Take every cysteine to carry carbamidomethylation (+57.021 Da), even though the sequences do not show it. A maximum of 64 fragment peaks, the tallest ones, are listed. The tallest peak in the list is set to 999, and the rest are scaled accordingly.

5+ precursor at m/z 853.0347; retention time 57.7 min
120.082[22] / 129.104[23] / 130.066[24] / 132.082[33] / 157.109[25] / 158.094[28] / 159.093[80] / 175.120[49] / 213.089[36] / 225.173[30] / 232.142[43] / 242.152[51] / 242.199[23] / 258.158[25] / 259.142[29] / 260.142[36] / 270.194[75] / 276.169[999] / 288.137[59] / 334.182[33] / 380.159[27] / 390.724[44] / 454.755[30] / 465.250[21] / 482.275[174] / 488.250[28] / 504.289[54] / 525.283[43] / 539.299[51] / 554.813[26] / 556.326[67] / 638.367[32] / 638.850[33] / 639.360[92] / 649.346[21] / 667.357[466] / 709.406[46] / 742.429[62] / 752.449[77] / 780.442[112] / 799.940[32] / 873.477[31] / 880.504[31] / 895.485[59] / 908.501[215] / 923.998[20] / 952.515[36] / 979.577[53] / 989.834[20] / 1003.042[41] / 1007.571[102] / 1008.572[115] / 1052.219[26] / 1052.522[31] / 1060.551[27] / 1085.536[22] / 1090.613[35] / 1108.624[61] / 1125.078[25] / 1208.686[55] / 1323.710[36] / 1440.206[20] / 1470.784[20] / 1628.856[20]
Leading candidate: RLPDGQLQVTWEDSTTGKEDTGTFDTVLWAIGRVPDTR
Certainty: very high
Mods: none
Elemental formula: C186H290N52O63
Calculated mass: 4260.1087 Da
Error: +6.7 ppm
Matched intensity: 85%
Species: Homo sapiens
Order taken from the database: R1-L2, P3-D4, W11-K18, T26-V34, P35-D36
Peak identities:
mz,ion
175.12,y(1)
276.17,y(2)
488.25,y(4)
742.43,y(13)²⁺
799.94,y(14)²⁺
873.48,y(15)²⁺
924.00,y(16)²⁺
952.52,y(17)²⁺
1003.04,y(18)²⁺
1060.55,y(19)²⁺
1125.08,y(20)²⁺
1085.54,y(29)³⁺
270.19,b(2)
482.28,b(4)
539.30,b(5)
667.36,b(6)
334.18,b(6)²⁺
780.44,b(7)
390.72,b(7)²⁺
908.50,b(8)
454.76,b(8)²⁺
1007.57,b(9)
504.29,b(9)²⁺
1108.62,b(10)
554.81,b(10)²⁺
157.11,y(1)-H2O
158.09,y(1)-NH3
258.16,y(2)-H2O
259.14,y(2)-NH3
465.25,b(4)-NH3
649.35,b(6)-H2O
1090.61,b(10)-H2O
638.85,b(11)-H2O²⁺
242.20,a(2)
639.36,a(6)
752.45,a(7)
880.50,a(8)
979.58,a(9)
213.09,internal PD
242.15,internal QL
260.14,internal TW-CO
288.14,internal TW
120.08,imm(F)
159.09,imm(W)
1008.57,b(9)+i

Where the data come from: The origin of the sample is Homo sapiens. Enzyme used for proteolysis: trypsin. The fragmentation method was HCD.